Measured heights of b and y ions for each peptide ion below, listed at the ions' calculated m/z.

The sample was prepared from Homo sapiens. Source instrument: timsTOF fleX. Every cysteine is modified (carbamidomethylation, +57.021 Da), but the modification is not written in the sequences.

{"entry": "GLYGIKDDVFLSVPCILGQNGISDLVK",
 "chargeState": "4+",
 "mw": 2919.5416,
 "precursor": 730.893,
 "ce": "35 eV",
 "peaks": [[747.404,24.9,"b7"],[832.921,28.1,"b15++"],[845.473,7.4,"y8"],[862.430,5.8,"b8"],[889.463,6.3,"b16++"],[946.005,17.5,"b17++"],[961.499,100.0,"b9"],[973.531,5.8,"y9"],[974.516,27.5,"b18++"],[980.532,23.8,"y18++"],[1030.553,22.2,"y10"],[1038.545,14.3,"b19++"],[1108.567,49.7,"b10"],[1143.637,34.9,"y11"],[1256.721,6.9,"y12"]]}

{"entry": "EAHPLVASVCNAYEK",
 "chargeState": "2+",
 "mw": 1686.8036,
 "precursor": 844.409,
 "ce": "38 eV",
 "peaks": [[904.489,100.0,"b9"],[970.430,84.9,"y8"],[1041.467,73.6,"y9"],[1140.535,73.6,"y10"],[1253.620,43.4,"y11"]]}

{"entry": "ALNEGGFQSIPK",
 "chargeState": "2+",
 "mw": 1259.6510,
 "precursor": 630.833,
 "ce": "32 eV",
 "peaks": [[776.430,5.2,"y7"],[817.384,12.9,"b8"],[833.452,7.2,"y8"],[904.416,11.9,"b9"],[962.494,100.0,"y9"],[1017.500,23.7,"b10"],[1076.537,15.0,"y10"]]}

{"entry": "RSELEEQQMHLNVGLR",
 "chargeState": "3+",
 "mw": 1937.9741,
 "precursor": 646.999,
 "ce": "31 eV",
 "peaks": [[671.420,67.8,"y6"],[808.479,76.3,"y7"],[882.939,74.6,"b15++"],[939.519,35.6,"y8"],[1000.469,100.0,"b8"],[1067.578,40.7,"y9"],[1131.510,37.3,"b9"]]}

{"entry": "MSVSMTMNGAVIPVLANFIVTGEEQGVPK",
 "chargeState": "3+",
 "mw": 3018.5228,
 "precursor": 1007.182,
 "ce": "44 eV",
 "peaks": [[652.348,26.6,"y12++"],[843.421,60.7,"y8"],[882.352,49.3,"b8"],[899.491,44.3,"y17++"],[939.373,36.7,"b9"],[944.468,93.6,"y9"],[1005.567,60.7,"y19++"],[1010.410,29.1,"b10"],[1043.537,100.0,"y10"],[1109.479,35.4,"b11"],[1156.621,59.5,"y11"],[1222.563,67.1,"b12"],[1303.689,15.2,"y12"]]}

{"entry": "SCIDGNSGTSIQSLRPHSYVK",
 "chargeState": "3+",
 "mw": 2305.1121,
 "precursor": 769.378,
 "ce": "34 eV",
 "peaks": [[887.466,78.9,"y16++"],[915.977,31.2,"y17++"],[973.490,100.0,"y18++"],[1030.032,77.1,"y19++"],[1030.976,30.3,"b19++"]]}

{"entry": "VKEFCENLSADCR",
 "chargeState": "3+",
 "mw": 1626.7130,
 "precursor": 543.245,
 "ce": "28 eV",
 "peaks": [[636.261,16.4,"y10++"],[721.330,17.9,"y6"],[907.398,94.0,"b7"],[964.415,100.0,"y8"],[1020.482,56.7,"b8"]]}

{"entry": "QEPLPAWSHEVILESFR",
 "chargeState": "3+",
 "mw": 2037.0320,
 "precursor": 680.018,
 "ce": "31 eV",
 "peaks": [[785.904,73.7,"y13++"],[863.499,18.4,"y7"],[890.973,100.0,"y15++"],[992.541,39.5,"y8"],[1129.600,30.3,"y9"]]}

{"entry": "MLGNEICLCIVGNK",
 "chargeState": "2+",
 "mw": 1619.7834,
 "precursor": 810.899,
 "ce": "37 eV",
 "peaks": [[658.323,22.4,"b6"],[818.354,58.6,"b7"],[931.438,100.0,"b8"],[963.475,94.8,"y8"],[1076.559,46.6,"y9"]]}

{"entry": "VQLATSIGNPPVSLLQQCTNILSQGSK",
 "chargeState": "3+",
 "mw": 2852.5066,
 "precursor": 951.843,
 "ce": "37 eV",
 "peaks": [[846.468,66.7,"y8"],[884.484,11.1,"b9"],[947.516,62.2,"y9"],[981.536,30.0,"b10"],[985.522,94.4,"y18++"],[1042.544,100.0,"y19++"],[1071.055,45.6,"y20++"],[1107.546,43.3,"y10"],[1127.597,31.1,"y21++"],[1177.658,25.6,"b12"]]}

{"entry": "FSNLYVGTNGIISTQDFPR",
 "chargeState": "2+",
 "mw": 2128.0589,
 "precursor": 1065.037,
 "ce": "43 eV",
 "peaks": [[625.298,50.0,"b5"],[850.405,98.0,"y7"],[882.436,48.0,"b8"],[963.489,100.0,"y8"],[996.479,48.0,"b9"]]}